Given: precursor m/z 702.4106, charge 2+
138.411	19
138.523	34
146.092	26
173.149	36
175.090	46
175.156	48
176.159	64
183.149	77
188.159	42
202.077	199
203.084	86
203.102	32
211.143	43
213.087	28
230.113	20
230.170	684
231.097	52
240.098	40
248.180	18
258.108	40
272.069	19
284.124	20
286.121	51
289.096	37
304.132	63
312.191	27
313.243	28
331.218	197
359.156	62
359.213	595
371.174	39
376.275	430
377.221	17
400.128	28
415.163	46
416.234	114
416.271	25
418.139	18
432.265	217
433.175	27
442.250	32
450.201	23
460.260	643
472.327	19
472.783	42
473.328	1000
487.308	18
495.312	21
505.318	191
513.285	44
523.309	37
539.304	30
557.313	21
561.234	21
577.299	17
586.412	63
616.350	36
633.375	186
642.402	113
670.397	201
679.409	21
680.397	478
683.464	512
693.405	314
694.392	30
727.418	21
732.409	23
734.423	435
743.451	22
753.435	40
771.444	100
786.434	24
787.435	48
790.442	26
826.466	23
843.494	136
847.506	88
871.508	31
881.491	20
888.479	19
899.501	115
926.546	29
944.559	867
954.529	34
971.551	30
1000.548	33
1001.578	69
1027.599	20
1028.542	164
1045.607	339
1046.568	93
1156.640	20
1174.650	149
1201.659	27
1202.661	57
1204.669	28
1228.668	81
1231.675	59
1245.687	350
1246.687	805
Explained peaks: y1+ +K(tmt) at 376.28; y2+ +E at 505.32; y3+ +Q at 633.38; y4+ +T at 734.42; y5+ +I at 847.51; y6+ +P at 944.56; y6++ at 472.78; y7+ +T at 1045.61; y7++ at 523.31; b1+ +(tmt)-E at 359.21; b2+ +T at 460.26; b3+ +P at 557.31; b4+ +I at 670.40; b5+ +T at 771.44; b6+ +Q at 899.50; b7+ +E at 1028.54; y2-H2O+ at 487.31; y3-NH3+ at 616.35; y6-H2O+ at 926.55; y7-H2O+ at 1027.60; b2-H2O+ at 442.25; b3-H2O+ at 539.30; b5-H2O+ at 753.44; b6-H2O+ at 881.49; a1+ at 331.22; a2+ at 432.27; a4+ at 642.40; a5+ at 743.45; a6+ at 871.51; a7+ at 1000.55; p-H2O++ at 693.41; int(PI-CO) at 183.15; int(PI) at 211.14; int(TQ) at 230.11; int(QE-H2O) at 240.10; int(QE) at 258.11; int(TPI) at 312.19; int(TQE) at 359.16; tag ion at 230.17
Potential peptides:
- (tmt)-ETPITQEK(tmt) - 99%
Mods: a TMT 6/10/11-plex tag on the N-terminus and a TMT 6/10/11-plex tag on K8
Formula: C56[13C]8H108N12[15N]2O20
Error: -0.5 ppm
Explained intensity: 54%
Bond coverage: 7 of 7
Protein match: Insulinase family protein (EU348_15445, A0A411DQ58)
Observed mass: 1402.807 Da

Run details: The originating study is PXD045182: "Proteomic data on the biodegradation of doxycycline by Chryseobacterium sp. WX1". Origin (species): Chryseobacterium sp. P567. The sample: strain: WX1; material: cells; time: 24 h; medium: doxycycline degradation medium. The enzyme used for digestion was trypsin. Instrument and fragmentation method: Orbitrap Exploris 480, HCD.